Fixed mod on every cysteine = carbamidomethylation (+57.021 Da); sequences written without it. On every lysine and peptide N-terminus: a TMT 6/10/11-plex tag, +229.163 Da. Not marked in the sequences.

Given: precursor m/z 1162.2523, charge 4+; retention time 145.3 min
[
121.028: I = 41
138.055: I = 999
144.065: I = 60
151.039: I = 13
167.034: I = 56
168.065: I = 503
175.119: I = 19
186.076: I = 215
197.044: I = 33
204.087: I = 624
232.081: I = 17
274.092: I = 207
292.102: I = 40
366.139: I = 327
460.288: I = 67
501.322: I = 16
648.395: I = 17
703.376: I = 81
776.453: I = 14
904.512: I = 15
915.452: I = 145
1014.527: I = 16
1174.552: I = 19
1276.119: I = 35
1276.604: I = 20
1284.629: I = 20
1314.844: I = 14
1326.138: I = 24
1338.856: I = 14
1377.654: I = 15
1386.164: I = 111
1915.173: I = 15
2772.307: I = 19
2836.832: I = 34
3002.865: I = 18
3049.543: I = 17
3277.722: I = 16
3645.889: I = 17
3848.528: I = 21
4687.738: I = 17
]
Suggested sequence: GLTFQQN(+2075.73)ASSMCVPDQDTAIR selected as M+2 (very likely)
PTMs: an N-glycan of composition HexNAc4Hex6NeuAc1 on N7
Elemental formula: C183[13C]4H304N35[15N]O95S2
Monoisotopic mass: 4642.9610 Da
Backbone bonds with an ion: 10 of 20
Measured neutral mass: 4644.980 Da (M+2 peak)
Residues whose order the peaks leave open: G1-T3, N7-M11, P14-D15, Q16-D17, T18-I20
Fragment matches:
[
121.028: I = 41 none
138.055: I = 999 ox HexNAc fragment
144.065: I = 60 ox HexNAc fragment
151.039: I = 13 none
167.034: I = 56 none
168.065: I = 503 ox HexNAc-2H2O
175.119: I = 19 y1
186.076: I = 215 ox HexNAc-H2O
197.044: I = 33 none
204.087: I = 624 ox HexNAc
232.081: I = 17 none
274.092: I = 207 ox NeuAc-H2O
292.102: I = 40 ox NeuAc
366.139: I = 327 ox HexHexNAc
460.288: I = 67 y4
501.322: I = 16 b3
648.395: I = 17 b4
703.376: I = 81 y6
776.453: I = 14 b5
904.512: I = 15 b6
915.452: I = 145 y8
1014.527: I = 16 y9
1174.552: I = 19 y10
1276.119: I = 35 none
1276.604: I = 20 none
1284.629: I = 20 Y0++
1314.844: I = 14 none
1326.138: I = 24 none
1338.856: I = 14 none
1377.654: I = 15 b11-NH3
1386.164: I = 111 Y1++
1915.173: I = 15 none
2772.307: I = 19 none
2836.832: I = 34 none
3002.865: I = 18 none
3049.543: I = 17 none
3277.722: I = 16 none
3645.889: I = 17 none
3848.528: I = 21 none
4687.738: I = 17 none
]

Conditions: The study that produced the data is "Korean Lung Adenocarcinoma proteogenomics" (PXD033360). Taxon: Homo sapiens. Protein cleavage by trypsin. Fragment spectra were generated by HCD and measured on Q Exactive.